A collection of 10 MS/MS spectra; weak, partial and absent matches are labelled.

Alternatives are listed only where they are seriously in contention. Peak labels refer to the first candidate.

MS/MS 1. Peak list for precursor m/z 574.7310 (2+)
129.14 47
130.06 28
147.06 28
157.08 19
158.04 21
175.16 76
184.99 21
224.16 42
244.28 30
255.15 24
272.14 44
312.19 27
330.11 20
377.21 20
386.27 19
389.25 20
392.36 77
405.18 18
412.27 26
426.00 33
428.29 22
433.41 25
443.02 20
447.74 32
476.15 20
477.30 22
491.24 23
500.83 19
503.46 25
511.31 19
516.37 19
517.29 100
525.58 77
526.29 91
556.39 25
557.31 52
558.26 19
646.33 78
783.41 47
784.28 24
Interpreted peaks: 175.16 is y1 +R; 272.14 is y2 +P; 386.27 is y3 +N; 517.29 is y4 +M; 646.33 is y5 +E; 783.41 is y6 +H; 392.36 is y6^2+; 443.02 is y7^2+ +T; 491.24 is y8^2+ +P; 157.08 is y1-H2O; 255.15 is y2-NH3; 405.18 is b4-H3PO4; 525.58 is precursor-H3PO4^2+; 784.28 is y6 13C
Match: S[Phospho]PTHEMNPR
Chance of being right: 85%
Alternative assignments: SPT[Phospho]HEMNPR (confidence 15%)
Localization is not certain.
Order not shown by the fragments: none

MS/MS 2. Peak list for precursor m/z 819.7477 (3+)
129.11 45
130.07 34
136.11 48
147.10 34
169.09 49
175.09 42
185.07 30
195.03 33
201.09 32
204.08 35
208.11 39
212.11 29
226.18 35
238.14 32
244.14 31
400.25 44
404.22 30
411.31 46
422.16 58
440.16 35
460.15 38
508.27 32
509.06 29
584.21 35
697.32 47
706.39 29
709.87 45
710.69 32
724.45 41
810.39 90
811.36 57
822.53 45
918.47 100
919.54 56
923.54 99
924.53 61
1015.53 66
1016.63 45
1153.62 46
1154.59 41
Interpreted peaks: none
Match: no reliable match

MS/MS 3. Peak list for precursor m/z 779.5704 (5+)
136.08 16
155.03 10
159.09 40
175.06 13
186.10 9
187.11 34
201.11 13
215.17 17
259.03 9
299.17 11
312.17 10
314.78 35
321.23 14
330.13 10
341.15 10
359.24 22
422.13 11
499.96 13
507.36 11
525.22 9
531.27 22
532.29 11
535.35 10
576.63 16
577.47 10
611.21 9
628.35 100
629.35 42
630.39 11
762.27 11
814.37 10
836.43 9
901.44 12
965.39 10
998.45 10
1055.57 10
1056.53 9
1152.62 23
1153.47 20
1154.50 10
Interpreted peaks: none
Match: no peptide assigned

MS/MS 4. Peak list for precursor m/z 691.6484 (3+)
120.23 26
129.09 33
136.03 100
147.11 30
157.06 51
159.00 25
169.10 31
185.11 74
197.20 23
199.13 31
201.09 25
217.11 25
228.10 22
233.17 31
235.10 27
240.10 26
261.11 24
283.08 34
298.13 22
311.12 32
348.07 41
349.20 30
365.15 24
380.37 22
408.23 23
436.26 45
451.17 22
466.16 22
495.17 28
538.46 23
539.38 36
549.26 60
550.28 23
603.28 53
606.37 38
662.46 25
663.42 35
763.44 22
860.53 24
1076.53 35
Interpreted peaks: none
Match: not identified

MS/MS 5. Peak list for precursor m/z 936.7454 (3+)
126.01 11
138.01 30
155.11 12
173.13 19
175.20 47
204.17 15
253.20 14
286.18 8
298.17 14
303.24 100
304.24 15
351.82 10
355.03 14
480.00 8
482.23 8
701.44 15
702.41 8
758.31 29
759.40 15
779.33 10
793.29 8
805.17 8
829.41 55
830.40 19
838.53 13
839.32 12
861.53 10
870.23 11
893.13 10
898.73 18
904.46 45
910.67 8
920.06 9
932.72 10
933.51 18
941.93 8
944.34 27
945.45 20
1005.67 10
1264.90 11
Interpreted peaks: none
Match: no confident match

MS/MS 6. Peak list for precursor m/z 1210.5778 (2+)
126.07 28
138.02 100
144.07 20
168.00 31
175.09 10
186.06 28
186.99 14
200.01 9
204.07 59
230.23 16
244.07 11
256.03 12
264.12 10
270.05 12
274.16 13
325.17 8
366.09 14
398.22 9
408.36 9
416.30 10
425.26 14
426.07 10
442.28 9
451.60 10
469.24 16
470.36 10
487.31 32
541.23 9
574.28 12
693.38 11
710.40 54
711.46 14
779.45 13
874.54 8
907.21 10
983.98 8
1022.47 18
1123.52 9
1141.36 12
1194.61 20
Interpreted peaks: none
Match: no peptide assigned

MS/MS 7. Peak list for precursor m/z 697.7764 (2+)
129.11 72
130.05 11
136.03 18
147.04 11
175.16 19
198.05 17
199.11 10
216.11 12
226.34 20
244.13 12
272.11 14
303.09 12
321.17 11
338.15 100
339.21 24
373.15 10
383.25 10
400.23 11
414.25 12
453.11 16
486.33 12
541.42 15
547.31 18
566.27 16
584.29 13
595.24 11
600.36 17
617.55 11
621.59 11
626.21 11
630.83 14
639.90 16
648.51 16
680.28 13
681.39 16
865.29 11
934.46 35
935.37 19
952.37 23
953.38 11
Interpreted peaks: 175.16 is y1 +R; 338.15 is y2 +Y; 453.11 is y3 +D; 566.27 is y4 +I; 681.39 is y5 +D; 321.17 is y2-NH3; 865.29 is y7-H3PO4; 952.37 is y8-H3PO4; 414.25 is b4-H2O; 136.03 is Imm-Y; 953.38 is y8-H3PO4 13C
Match: ESKSS[Phospho]DDIDYR
Chance of being right: 60%
Alternative assignments: ESKS[Phospho]SDDIDYR (confidence 30%); ES[Phospho]KSSDDIDYR (confidence 5%)
Localization is not certain.

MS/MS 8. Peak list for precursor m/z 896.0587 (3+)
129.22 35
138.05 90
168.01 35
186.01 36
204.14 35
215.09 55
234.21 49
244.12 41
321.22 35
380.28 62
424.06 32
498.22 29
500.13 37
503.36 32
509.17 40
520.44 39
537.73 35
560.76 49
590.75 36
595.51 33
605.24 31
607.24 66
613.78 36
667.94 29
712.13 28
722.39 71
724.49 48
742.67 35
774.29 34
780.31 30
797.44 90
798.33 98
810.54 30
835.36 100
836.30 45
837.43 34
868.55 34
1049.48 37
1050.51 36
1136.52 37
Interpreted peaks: none
Match: no peptide assigned

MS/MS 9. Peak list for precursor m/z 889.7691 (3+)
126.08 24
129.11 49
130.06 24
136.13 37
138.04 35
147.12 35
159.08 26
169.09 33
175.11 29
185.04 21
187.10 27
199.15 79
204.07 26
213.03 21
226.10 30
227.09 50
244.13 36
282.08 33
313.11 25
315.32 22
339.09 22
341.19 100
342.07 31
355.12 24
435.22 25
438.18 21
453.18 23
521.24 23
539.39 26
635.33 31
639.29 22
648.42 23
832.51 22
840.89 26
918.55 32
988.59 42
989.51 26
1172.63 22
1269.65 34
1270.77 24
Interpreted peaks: none
Match: none found

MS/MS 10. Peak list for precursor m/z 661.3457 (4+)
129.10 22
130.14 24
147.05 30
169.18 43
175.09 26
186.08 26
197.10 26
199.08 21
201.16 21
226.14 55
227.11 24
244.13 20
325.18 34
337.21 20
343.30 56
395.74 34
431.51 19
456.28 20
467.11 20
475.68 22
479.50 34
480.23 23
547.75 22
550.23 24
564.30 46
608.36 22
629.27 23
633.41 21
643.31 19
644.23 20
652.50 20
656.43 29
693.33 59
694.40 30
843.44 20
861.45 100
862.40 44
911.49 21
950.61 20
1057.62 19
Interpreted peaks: 147.05 is y1 +K; 343.30 is y3 +PV; 456.28 is y4 +L; 656.43 is y6 +TV; 564.30 is b5; 693.33 is b6 +E; 395.74 is b7^2+ +P; 861.45 is b8 +A; 431.51 is b8^2+; 480.23 is b9^2+ +P; 1057.62 is b10 +V; 129.10 is y1-H2O; 130.14 is y1-NH3; 325.18 is y3-H2O; 950.61 is y9-H3PO4; 199.08 is a2; 694.40 is b6 13C; 862.40 is b8 13C
Match: LLEHAEPAPVQPQPSS[Phospho]PQTVLPVK
Chance of being right: 85%
Alternative assignments: LLEHAEPAPVQPQPS[Phospho]SPQTVLPVK (confidence 10%); LLEHAEPAPVQPQPSSPQT[Phospho]VLPVK (confidence 5%)
Localization is not certain.
Order not shown by the fragments: L1-A5, Q11-Q18, T19-V20, P22-V23

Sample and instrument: Sample organism: Mus musculus. MS/MS acquired on Orbitrap Fusion Lumos. The fragment scans are low resolution (about ±0.5 m/z).